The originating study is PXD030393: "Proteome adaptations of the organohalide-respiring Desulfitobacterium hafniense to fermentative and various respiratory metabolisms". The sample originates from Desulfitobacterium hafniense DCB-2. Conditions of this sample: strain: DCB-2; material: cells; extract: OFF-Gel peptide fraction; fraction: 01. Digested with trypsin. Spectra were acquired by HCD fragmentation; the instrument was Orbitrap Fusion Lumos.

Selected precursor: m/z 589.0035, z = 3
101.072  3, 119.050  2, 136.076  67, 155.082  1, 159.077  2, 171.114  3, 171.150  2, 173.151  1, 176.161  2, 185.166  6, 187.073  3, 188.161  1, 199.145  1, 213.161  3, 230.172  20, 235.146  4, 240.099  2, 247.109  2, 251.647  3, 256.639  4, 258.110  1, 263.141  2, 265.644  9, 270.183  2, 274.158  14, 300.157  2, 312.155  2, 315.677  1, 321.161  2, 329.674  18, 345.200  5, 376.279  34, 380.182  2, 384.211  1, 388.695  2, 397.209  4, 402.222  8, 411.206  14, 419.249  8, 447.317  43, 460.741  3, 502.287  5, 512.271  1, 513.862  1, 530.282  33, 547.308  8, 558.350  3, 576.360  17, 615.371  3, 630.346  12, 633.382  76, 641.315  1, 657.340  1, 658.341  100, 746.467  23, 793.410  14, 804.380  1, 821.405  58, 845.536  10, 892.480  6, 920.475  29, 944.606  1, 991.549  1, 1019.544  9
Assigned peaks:
- 376.279: y1
- 447.317: y2
- 576.360: y3
- 633.382: y4
- 746.467: y5
- 845.536: y6
- 944.606: y7
- 345.200: b1
- 402.222: b2
- 530.282: b3
- 658.341: b4
- 821.405: b5
- 920.475: b6
- 1019.544: b7
- 558.350: y3-H2O
- 615.371: y4-H2O
- 384.211: b2-H2O
- 512.271: b3-H2O
- 641.315: b4-NH3
- 804.380: b5-NH3
- 502.287: a3
- 630.346: a4
- 793.410: a5
- 892.480: a6
- 991.549: a7
- 159.077: int. GE-CO
- 171.114: int. LG
- 171.150: int. VV-CO
- 185.166: int. VL-CO
- 187.073: int. GE
- 199.145: int. VV
- 213.161: int. VL
- 235.146: int. YV-CO
- 240.099: int. GEA-H2O
- 258.110: int. GEA
- 263.141: int. YV
- 270.183: int. VLG
- 300.157: int. LGE
- 101.072: imm. Q
- 136.076: imm. Y
- 230.172: whole tag
Sequence: (tmt)-DGQQYVVLGEAK(tmt)
How sure: 0.99
Backbone bonds with an ion: 11 of 11
Precursor neutral mass: 1763.989 Da
Order taken from the database: none